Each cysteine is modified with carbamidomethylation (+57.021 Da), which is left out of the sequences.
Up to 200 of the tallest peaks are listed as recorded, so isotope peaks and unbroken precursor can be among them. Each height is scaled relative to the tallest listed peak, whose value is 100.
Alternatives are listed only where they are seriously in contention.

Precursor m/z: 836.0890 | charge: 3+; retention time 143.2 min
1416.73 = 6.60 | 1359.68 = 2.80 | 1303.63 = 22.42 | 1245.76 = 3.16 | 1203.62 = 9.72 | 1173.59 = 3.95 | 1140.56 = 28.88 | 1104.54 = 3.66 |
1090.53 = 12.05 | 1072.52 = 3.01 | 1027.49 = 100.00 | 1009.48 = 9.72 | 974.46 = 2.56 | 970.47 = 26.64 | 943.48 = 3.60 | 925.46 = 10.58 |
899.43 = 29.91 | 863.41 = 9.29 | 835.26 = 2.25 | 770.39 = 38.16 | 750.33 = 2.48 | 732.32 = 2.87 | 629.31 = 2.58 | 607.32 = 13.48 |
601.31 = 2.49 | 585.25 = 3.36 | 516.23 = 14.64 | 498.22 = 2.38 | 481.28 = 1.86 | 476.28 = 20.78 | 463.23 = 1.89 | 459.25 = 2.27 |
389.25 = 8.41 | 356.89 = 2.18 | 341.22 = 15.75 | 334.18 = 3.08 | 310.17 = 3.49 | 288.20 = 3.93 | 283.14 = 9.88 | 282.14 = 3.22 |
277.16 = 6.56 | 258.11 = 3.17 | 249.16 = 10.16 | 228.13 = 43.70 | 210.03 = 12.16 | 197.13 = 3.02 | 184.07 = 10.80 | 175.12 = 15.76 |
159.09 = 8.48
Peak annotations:
175.12: y1
228.13: b2
249.16: int. LY-CO
258.11: int. GAE
277.16: int. LY
288.20: y2
334.18: int. YLG
341.22: b3
389.25: y3
459.25: y4-NH3
476.28: y4
516.23: int. PTTTD
607.32: y5
770.39: y6
899.43: y7
925.46: b9-H2O
943.48: b9
970.47: y8
1009.48: y9-H2O
1027.49: y9
1072.52: b10-H2O
1090.53: b10
1140.56: y10
1203.62: b11
1303.63: y11
1416.73: y12
Best hit: VQLPTTTDSFLYLGAEYMSTIR
Match confidence: very strong
PTMs: none | Chemical formula: C113H176N26O36S | Theoretical neutral mass: 2505.2461 Da | Mass error: -0.4 ppm | Share of listed intensity explained: 82% | Backbone bonds with an ion: 15 of 21 | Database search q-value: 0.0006 | Precursor neutral mass: 2505.245 Da | Stretches of unproven order: V1-Q2, P4-S9

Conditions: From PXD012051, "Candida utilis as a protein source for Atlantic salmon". Organism: Salmo salar. Atlantic salmon were fed a fishmeal control diet or diets with soybean meal and/or Candida utilis yeast to study distal intestine responses and plasma proteome changes. Plasma from four fish per diet (fishmeal, soybean meal, soybean meal plus 200 g/kg C. utilis, fishmeal plus 200 g/kg C. utilis) was sampled after 30 days of feeding and analysed by label-free proteomics. Conditions of this sample: material: blood plasma. Proteins were digested with trypsin. Acquisition instrument: Q Exactive.